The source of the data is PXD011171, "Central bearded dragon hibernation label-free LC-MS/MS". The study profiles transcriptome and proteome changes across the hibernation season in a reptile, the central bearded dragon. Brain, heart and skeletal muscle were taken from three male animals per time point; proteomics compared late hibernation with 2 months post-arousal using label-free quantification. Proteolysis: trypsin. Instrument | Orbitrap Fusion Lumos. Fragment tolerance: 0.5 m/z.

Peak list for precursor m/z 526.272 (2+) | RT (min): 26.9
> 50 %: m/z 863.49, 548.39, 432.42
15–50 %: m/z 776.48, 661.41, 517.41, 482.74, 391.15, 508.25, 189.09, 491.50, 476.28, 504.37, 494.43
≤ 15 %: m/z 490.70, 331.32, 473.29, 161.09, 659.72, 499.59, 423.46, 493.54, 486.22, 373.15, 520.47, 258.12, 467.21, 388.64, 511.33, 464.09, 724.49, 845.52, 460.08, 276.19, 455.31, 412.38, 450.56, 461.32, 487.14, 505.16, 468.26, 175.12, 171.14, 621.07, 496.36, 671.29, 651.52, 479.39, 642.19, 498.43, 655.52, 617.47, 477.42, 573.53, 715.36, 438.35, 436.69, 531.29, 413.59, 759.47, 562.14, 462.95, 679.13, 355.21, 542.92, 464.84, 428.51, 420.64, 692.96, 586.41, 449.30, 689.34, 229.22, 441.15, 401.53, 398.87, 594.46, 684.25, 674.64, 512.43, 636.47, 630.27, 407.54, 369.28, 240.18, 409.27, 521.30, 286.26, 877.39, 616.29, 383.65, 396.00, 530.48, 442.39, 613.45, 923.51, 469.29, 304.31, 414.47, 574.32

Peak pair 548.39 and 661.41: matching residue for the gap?
Between the peaks lies a gap of 113.02, matching leucine or isoleucine (L/I), for which the residue mass is 113.08.

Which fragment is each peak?
175.12 y1+ +R; 548.39 y5+; 661.41 y6+ +I; 331.32 y6++; 776.48 y7+ +D; 863.49 y8+ +S; 432.42 y8++; 482.74 y9++ +T; 189.09 b2+ +ST; 391.15 b4+ +SD; 504.37 b5+ +I; 877.39 b9+; 473.29 y4-H2O+; 531.29 y5-NH3+; 845.52 y8-H2O+; 423.46 y8-H2O++; 171.14 b2-H2O+; 258.12 b3-H2O+; 373.15 b4-H2O+; 486.22 b5-H2O+; 630.27 b7-H2O+; 161.09 a2+; 476.28 a5+; 517.41 parent-H2O++

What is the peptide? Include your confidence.
STSDIGSKTR
Estimated confidence: 99%
Could also be: none found

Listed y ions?
y1, y5, y6, y7, y8 and y9.